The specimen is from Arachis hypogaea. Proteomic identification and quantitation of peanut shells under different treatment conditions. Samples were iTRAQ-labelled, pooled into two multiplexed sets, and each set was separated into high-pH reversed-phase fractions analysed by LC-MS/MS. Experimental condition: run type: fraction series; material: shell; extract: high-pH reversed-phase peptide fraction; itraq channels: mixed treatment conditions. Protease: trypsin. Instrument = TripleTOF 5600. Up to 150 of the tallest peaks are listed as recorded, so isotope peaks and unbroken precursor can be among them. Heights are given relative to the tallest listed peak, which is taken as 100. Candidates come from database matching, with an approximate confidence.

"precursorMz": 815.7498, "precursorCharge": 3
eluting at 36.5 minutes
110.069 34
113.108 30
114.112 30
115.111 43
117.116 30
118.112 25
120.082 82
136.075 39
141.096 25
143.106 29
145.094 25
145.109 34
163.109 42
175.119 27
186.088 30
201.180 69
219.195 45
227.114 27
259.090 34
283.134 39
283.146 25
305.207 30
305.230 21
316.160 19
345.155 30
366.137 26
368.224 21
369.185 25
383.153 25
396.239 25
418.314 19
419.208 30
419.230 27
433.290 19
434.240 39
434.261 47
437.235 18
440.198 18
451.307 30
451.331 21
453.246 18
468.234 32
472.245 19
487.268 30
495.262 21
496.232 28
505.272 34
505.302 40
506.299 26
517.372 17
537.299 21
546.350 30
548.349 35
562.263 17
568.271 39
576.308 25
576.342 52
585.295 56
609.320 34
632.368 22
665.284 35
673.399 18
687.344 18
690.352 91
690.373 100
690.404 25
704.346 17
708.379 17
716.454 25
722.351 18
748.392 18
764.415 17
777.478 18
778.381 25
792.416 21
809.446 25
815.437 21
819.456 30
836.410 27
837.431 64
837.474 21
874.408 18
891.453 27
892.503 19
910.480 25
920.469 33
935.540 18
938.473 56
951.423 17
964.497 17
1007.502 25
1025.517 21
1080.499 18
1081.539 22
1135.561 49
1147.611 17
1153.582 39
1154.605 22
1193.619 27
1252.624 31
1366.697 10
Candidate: (itraq8)-EAANFTSQVIIMNHPGQIGN (prob. 0.99)
Mods: an iTRAQ 8-plex tag on the N-terminus | Theoretical neutral mass: 2444.2425 Da | Precursor error: -6.1 ppm | Intensity explained: 31% | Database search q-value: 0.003 | Measured neutral mass: 2444.228 Da | Cleavage: one end was not made by the enzyme
Fragment assignments: 110.069 is H immonium, 113.108 is tag reporter, 114.112 is tag reporter, 115.111 is tag reporter, 117.116 is tag reporter, 118.112 is tag reporter, 434.261 is b1, 453.246 is int(PGQIG), 496.232 is int(IMNH), 505.302 is b2, 568.271 is y6-NH3, 585.295 is y6, 690.373 is b4, 722.351 is y7, 809.446 is a5, 836.410 is y8, 837.431 is b5, 920.469 is b6-H2O, 938.473 is b6, 1007.502 is b7-H2O, 1025.517 is b7, 1135.561 is b8-H2O, 1153.582 is b8, 1193.619 is y11, 1252.624 is b9